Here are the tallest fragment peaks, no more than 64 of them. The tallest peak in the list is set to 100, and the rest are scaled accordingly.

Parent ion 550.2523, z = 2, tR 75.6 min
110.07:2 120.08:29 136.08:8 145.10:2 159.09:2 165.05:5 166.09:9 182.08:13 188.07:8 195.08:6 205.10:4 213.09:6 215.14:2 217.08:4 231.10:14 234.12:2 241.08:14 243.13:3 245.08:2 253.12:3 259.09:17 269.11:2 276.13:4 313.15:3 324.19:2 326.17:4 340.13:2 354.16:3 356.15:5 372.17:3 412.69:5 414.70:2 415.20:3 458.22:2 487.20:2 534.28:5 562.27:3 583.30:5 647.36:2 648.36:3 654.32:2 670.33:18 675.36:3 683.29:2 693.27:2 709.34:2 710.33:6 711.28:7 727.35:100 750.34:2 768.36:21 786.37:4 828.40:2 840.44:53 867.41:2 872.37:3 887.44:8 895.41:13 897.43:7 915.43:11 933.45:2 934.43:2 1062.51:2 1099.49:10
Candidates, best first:
1. DSHFSHLAW (0.99)
Monoisotopic mass: 1098.4883 Da | Backbone bonds with an ion: 6 of 8 | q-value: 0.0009 | Residues whose order the peaks leave open: D1-S2, S5-H6
Peak labels: 120.08 [immonium F], 895.41 [b8], 897.43 [y7], 711.28 [b6], 412.69 [b7++], 356.15 [b6++], 276.13 [y2], 205.10 [y1], 693.27 [b6-H2O], 683.29 [a6], 159.09 [immonium W], 867.41 [a8], 487.20 [b4], 110.07 [immonium H], 340.13 [b3]
Apparently also in the isolation window: EEIGSRNFF [z=2] - 166.09 [y1], 259.09 [b2], 313.15 [y2], 372.17 [b3], 583.30 [y4], 670.33 [y5], 727.35 [y6], 786.37 [b7], 840.44 [y7], 933.45 [b8]

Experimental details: Sample origin: Homo sapiens. Experimental condition: material: primary tumor tissue (large intestine); clinical group: colorectal adenocarcinoma; extract: HLA class I peptides (W6/32 immunoprecipitation). Undigested sample; no protease applied. Source instrument: Orbitrap Ascend.